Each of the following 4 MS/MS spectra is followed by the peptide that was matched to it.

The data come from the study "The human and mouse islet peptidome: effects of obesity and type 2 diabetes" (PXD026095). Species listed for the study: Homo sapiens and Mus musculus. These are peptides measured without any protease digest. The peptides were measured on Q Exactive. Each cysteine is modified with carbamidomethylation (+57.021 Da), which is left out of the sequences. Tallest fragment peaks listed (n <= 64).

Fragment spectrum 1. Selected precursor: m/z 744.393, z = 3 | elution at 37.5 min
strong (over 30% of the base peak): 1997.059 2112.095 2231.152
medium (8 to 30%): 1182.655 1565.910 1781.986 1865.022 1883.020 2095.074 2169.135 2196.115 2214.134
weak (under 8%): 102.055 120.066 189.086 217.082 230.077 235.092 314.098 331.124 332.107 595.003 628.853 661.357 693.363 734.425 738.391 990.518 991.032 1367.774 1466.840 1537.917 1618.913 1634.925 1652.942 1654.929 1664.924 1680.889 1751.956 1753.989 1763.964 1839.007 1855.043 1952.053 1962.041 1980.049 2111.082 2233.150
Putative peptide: [Gln->pyro-Glu]-QKTTTRRIVDGKVVSETNDT
Match confidence: 90%
Intensity explained: 83%
Source protein: Keratin, type I cytoskeletal 18 (KRT18, P05783)
Observed mass: 2230.157 Da
Peak annotations: 120.066: y1 | 235.092: y2 | 1182.655: b10 | 1367.774: b12 | 1466.840: b13 | 1565.910: b14 | 1652.942: b15 | 1781.986: b16 | 1883.020: b17 | 1997.059: b18 | 2112.095: b19 | 102.055: y1-H2O | 217.082: y2-H2O | 331.124: y3-H2O | 332.107: y3-NH3 | 1634.925: b15-H2O | 1763.964: b16-H2O | 1865.022: b17-H2O | 1980.049: b18-NH3 | 2095.074: b19-NH3 | 1537.917: a14 | 1753.989: a16 | 1855.043: a17 | 738.391: prec-H2O^3+ | 2231.152: prec | 230.077: internal ND

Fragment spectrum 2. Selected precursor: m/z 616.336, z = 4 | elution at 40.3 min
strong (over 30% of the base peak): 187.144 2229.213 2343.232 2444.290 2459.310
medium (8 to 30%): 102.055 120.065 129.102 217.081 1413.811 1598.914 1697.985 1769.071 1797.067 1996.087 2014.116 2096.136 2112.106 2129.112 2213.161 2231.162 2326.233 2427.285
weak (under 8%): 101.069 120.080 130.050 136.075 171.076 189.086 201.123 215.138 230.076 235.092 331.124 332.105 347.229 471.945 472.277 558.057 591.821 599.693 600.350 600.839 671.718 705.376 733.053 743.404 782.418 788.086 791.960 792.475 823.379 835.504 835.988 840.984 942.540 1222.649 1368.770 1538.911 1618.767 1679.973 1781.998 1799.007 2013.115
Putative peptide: TIQKTTTRRIVDGKVVSETNDT
Match confidence: 90%
Intensity explained: 55%
Source protein: Keratin, type I cytoskeletal 18 (KRT18, P05783)
Observed mass: 2461.315 Da
Peak annotations: 120.065: y1 | 235.092: y2 | 215.138: b2 | 1413.811: b12 | 471.945: b12^3+ | 1598.914: b14 | 1697.985: b15 | 1797.067: b16 | 599.693: b16^3+ | 942.540: b17^2+ | 2013.115: b18 | 671.718: b18^3+ | 743.404: b20^3+ | 2343.232: b21 | 102.055: y1-H2O | 217.081: y2-H2O | 331.124: y3-H2O | 332.105: y3-NH3 | 2231.162: y20-NH3 | 1679.973: b15-H2O | 840.984: b15-NH3^2+ | 1996.087: b18-NH3 | 2326.233: b21-NH3 | 187.144: a2 | 1769.071: a16 | 230.076: internal ND | 101.069: Q immonium | 472.277: b12^3+ isotope | 2014.116: b18 isotope

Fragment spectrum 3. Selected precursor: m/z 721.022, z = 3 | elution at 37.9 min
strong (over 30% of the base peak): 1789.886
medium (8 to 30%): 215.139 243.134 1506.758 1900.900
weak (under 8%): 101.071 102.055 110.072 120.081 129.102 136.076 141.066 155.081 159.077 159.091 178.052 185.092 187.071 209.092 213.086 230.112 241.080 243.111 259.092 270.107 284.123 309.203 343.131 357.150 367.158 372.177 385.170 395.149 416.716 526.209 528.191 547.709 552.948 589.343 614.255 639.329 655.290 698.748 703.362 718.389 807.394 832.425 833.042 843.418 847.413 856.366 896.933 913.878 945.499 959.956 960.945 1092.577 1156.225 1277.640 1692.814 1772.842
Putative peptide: LEEPGETQNAFLNERKQAS
Match confidence: 99%
Intensity explained: 81%
Source protein: Secretogranin-1 (CHGB, P05060)
Observed mass: 2160.044 Da
Peak annotations: 589.343: y5 | 718.389: y6 | 832.425: y7 | 416.716: y7^2+ | 945.499: y8 | 1092.577: y9 | 1277.640: y11 | 639.329: y11^2+ | 703.362: y12^2+ | 1506.758: y13 | 1692.814: y15 | 1789.886: y16 | 959.956: y17^2+ | 243.134: b2 | 372.177: b3 | 655.290: b6 | 159.077: y2-H2O | 1772.842: y16-NH3 | 1900.900: y17-H2O | 215.139: a2 | 155.081: internal PG | 187.071: internal GE | 230.112: internal TQ | 241.080: internal EE-H2O | 259.092: internal EE | 284.123: internal EPG | 385.170: internal PGET | 101.071: Q immonium | 102.055: E immonium | 120.081: F immonium

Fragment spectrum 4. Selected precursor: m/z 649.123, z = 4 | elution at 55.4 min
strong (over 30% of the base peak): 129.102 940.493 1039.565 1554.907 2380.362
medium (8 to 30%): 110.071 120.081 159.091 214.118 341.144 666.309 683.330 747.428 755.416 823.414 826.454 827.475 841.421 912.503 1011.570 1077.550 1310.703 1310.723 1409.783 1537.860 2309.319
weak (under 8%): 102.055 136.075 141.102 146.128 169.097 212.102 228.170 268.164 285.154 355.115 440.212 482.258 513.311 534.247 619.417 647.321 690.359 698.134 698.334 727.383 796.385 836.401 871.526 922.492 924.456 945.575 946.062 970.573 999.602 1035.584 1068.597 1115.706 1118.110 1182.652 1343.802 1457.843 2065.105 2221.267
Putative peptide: GGVASGFKHVVPNEVVVQRLFQVK-[Amidated]
Match confidence: 99%
Intensity explained: 69%
Observed mass: 2592.463 Da
Peak annotations: 146.128: y1 | 1115.706: y9 | 1343.802: y11 | 1457.843: y12 | 1554.907: y13 | 945.575: y16^2+ | 2309.319: y20 | 2380.362: y21 | 214.118: b3 | 285.154: b4 | 841.421: b9 | 940.493: b10 | 1039.565: b11 | 690.359: b14^2+ | 2221.267: b21 | 129.102: y1-NH3 | 228.170: y2-NH3 | 999.602: y8-NH3 | 1537.860: y13-NH3 | 823.414: b9-H2O | 922.492: b10-H2O | 912.503: a10 | 1011.570: a11 | 212.102: internal PN | 341.144: internal PNE | 440.212: internal VPNE | 102.055: E immonium | 110.071: H immonium | 120.081: F immonium